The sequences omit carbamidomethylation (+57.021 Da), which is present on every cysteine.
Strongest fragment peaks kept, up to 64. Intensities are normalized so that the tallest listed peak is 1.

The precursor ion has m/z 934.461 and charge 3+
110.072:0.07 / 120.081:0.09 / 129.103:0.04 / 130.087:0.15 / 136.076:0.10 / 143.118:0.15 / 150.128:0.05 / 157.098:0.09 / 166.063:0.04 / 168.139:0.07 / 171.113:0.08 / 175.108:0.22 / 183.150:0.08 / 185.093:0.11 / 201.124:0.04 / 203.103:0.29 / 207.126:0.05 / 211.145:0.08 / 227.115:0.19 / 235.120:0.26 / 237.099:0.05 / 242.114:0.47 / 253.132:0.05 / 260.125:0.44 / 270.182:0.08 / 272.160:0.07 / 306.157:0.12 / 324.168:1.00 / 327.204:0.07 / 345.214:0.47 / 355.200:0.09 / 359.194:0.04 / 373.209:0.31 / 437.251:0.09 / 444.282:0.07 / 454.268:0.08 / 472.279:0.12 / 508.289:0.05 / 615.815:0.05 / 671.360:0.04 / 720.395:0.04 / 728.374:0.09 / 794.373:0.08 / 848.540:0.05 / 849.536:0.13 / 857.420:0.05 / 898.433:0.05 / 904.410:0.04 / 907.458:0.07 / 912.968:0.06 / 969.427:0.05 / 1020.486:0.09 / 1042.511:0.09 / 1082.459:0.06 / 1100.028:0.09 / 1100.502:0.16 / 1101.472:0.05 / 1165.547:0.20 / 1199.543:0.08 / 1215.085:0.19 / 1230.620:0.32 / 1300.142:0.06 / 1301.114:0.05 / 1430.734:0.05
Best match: TTGIVMDSGDGVTHTVPIYEGYALPHA (near certain)
Mods: none | Cleavage: one end was not made by the enzyme | Residues whose order the peaks leave open: S8-D10, G11-H14, T15-V16, P17-I18, H26-A27
What each peak is:
324.168 → y3
242.114 → b3-H2O
345.214 → a4
260.125 → b3
1230.620 → y11
373.209 → b4
203.103 → b2
235.120 → PH internal
175.108 → a2
1165.547 → y22 2+
227.115 → y2
1215.085 → y23 2+
143.118 → GI-CO internal
472.279 → b5
306.157 → y3-H2O
185.093 → b2-H2O
136.076 → immonium Y
1042.511 → y20 2+
728.374 → y7
1020.486 → y9
1100.028 → y21 2+
437.251 → y4
157.098 → GV internal
355.200 → b4-H2O
454.268 → b5-H2O
270.182 → GIV internal
183.150 → PI-CO internal
211.145 → PI internal
171.113 → GI internal
110.072 → immonium H
272.160 → TGI internal
444.282 → a5
912.968 → y17 2+
1300.142 → y25 2+
857.420 → y8
615.815 → y11 2+
1430.734 → y13
508.289 → y5
207.126 → PH-CO internal
129.103 → GV-CO internal
671.360 → y6
201.124 → VT internal

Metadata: The sample analysed here came from Homo sapiens. Experimental condition: strain: SK-MEL-103; material: cells; treatment: bait: FLAG-S-NRAS Q61R; extract: tandem affinity purification (anti-FLAG then S-protein). Peptides were produced with trypsin as the protease. The instrument was Q Exactive, and the fragmentation method was HCD.